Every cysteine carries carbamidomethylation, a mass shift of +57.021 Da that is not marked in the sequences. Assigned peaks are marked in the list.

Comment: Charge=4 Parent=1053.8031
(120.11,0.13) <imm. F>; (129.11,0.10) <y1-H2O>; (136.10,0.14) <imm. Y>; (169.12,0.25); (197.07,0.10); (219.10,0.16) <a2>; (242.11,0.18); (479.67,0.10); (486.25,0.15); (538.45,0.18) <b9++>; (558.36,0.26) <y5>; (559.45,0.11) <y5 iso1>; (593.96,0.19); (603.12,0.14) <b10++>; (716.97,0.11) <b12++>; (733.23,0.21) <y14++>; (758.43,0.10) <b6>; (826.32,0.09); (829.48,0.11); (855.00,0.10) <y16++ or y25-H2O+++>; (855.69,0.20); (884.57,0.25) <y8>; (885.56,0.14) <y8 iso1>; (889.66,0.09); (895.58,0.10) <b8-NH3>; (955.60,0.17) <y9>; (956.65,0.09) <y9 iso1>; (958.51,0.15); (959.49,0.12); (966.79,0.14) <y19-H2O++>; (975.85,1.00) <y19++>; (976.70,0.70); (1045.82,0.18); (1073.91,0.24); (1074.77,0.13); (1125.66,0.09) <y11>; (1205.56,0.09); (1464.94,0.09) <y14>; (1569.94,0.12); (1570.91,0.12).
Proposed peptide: FVPREEGPYEVEVTYDGVPVPGSPFPLEAVAPTKPSKVK - good, 90%
Modified residues: none
Elemental formula: C196H299N45O58
Theoretical neutral mass: 4211.1831 Da
Share of listed intensity explained: 53%
Cleavages seen: 10 of 38
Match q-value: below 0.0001
Protein's organism: Mus musculus
Observed mass: 4211.183 Da

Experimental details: Sampled organism(s): Mus musculus. The protease here was trypsin. Fragment tolerance: 0.5 m/z.